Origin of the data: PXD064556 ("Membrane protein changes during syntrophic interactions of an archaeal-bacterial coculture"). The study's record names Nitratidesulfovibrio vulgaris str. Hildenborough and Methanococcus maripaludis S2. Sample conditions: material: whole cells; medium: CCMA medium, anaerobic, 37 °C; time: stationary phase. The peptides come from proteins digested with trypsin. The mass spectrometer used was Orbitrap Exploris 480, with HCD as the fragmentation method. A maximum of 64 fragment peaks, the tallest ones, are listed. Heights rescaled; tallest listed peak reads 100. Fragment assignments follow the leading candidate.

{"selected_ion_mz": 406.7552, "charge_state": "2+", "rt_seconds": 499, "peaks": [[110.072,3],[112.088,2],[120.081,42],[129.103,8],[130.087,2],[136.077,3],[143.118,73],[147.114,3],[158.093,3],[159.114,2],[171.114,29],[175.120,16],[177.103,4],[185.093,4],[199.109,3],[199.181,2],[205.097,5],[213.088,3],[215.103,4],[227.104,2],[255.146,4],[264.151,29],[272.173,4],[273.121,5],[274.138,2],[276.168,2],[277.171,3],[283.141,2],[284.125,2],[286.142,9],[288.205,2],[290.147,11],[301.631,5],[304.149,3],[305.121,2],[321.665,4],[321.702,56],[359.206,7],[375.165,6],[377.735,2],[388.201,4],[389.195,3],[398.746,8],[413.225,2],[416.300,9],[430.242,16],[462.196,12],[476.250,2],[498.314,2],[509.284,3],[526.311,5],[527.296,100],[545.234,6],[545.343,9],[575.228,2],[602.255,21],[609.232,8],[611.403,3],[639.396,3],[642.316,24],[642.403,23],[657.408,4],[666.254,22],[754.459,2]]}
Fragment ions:
y1	175.120
y2	288.205
y3	416.300
y4	545.343
y5²⁺	321.702
b2	171.114
y1-NH3	158.093
a2	143.118
R-NH3 immonium	112.088
Top hit: AVPEKIR
Chance of being right: 0.98
PTMs: none
Molecular formula: C36H65N11O10
Mass error: +5.2 ppm
Intensity explained: 30%
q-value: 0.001
Protein match: Phosphoenolpyruvate synthase (DVU_1833, Q72B07)
Organism: Nitratidesulfovibrio vulgaris
Observed mass: 811.496 Da